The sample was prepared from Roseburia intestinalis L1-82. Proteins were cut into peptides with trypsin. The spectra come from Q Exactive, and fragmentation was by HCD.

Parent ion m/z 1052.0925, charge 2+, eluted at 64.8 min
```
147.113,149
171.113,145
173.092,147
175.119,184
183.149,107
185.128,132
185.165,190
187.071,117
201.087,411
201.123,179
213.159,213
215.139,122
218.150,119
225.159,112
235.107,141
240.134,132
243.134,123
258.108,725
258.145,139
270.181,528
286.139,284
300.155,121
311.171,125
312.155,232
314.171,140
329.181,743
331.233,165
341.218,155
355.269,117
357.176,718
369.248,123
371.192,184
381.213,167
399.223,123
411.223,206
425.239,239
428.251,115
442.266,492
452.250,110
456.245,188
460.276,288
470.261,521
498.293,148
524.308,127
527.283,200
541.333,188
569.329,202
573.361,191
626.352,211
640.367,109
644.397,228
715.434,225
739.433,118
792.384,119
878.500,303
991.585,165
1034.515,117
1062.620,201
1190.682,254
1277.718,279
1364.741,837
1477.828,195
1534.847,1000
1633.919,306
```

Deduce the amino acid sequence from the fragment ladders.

Since the precursor at m/z 1052.0925 has charge 2+, its neutral mass is 2102.170 Da.

From a start of water plus a proton (19.018), the y ions read from the C-terminal end:
y1 147.113: +128.095 = K
y2 218.150: +71.037 = A
y3 331.233: +113.083 = L/I
y4 460.276: +129.043 = E
y5 573.361: +113.085 = L/I
y6 644.397: +71.036 = A
y7 715.434: +71.037 = A
y8 878.500: +163.066 = Y
y9 991.585: +113.085 = L/I
y10 1062.620: +71.035 = A
y? 1190.682: +128.062 = a gap (could be Q, or A + G, in either order)
y? 1277.718: +87.036 = S
y? 1364.741: +87.023 = S
y? 1477.828: +113.087 = L/I
y? 1534.847: +57.019 = G
y? 1633.919: +99.072 = V
MH+ minus the last y ion: 469.26 = unidentified residues

The b ladder begins at 1.007 (a proton) and is read from the N-terminus:
b2 201.087: +200.080 = a gap (could be A + E, in either order)
b3 258.108: +57.021 = G
b4 357.176: +99.068 = V
b5 470.261: +113.085 = L/I
b6 569.329: +99.068 = V
b7 626.352: +57.023 = G
b8 739.433: +113.081 = L/I

Result: {200.080}GVLVGLSS{128.062}ALYAALELAK, incomplete where a mass is shown. I and L are not distinguished.

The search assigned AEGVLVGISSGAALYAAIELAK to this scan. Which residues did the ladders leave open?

200.080 = AE (calculated 200.080)
128.062 = GA (calculated 128.059)
Its calculated mass is 2102.162 Da, and the precursor gives 2102.170.

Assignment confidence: near certain
Fragment assignments: 147.113 y1, 171.113 internal-GI, 173.092 a2, 185.128 internal-AL, 185.165 internal-VL-CO, 187.071 internal-EG, 201.087 b2, 201.123 y2-NH3, 213.159 internal-VL, 215.139 internal-IE-CO, 218.150 y2, 235.107 internal-YA, 240.134 internal-GIS-H2O, 243.134 internal-IE, 258.108 b3, 258.145 internal-GIS, 270.181 internal-GVL, 286.139 internal-EGV, 314.171 internal-AIE, 329.181 a4, 331.233 y3, 357.176 b4, 369.248 internal-GVLV, 399.223 internal-EGVL, 442.266 y4-H2O, 452.250 b5-H2O, 460.276 y4, 470.261 b5, 541.333 a6, 569.329 b6, 573.361 y5, 626.352 b7, 644.397 y6, 715.434 y7, 739.433 b8, 878.500 y8, 991.585 y9, 1062.620 y10, 1190.682 y12, 1277.718 y13, 1364.741 y14, 1477.828 y15, 1534.847 y16, 1633.919 y17